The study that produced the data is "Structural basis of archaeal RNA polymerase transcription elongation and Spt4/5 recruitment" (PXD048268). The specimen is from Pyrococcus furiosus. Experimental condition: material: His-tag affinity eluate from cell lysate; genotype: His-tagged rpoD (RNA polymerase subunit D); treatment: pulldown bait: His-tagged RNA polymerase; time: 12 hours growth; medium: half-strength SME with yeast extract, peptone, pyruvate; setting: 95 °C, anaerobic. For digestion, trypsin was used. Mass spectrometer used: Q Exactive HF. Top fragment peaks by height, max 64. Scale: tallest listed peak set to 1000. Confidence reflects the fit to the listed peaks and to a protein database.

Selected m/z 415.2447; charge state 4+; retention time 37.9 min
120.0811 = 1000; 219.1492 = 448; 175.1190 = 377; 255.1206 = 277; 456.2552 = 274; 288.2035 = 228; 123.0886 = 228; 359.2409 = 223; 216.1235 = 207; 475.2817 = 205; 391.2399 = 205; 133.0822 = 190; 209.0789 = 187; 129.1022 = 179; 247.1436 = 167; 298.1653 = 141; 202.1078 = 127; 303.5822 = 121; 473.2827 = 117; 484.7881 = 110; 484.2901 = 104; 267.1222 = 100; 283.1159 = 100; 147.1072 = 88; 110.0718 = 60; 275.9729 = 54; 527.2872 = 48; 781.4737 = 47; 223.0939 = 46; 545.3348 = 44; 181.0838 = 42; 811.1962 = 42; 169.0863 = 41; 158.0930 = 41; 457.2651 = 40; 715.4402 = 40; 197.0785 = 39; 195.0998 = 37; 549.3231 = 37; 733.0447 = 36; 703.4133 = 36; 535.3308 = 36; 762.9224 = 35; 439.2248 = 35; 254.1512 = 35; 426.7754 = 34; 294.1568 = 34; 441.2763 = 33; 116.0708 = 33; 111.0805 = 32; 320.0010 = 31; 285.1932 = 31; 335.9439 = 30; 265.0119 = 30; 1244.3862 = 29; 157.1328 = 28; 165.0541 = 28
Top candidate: FVLKGVHVSFANALR, 99%
Theoretical neutral mass: 1656.9464 Da | Precursor error: +2.0 ppm | Intensity explained: 55% | Bond coverage: 7 of 14 | From protein: DNA-directed RNA polymerase subunit Rpo3 (rpo3, Q8U0E4)
Explained peaks:
ion	m/z
immonium H	110.0718
immonium F	120.0811
y1-NH3	158.0930
y1	175.1190
a2	219.1492
b2	247.1436
internal KGV	285.1932
y2	288.2035
internal GVH	294.1568
y3	359.2409
b7++	391.2399
y4-NH3	456.2552
y4	473.2827
b9-H2O++	475.2817
b9++	484.2901
b9++ isotope	484.7881
b7	781.4737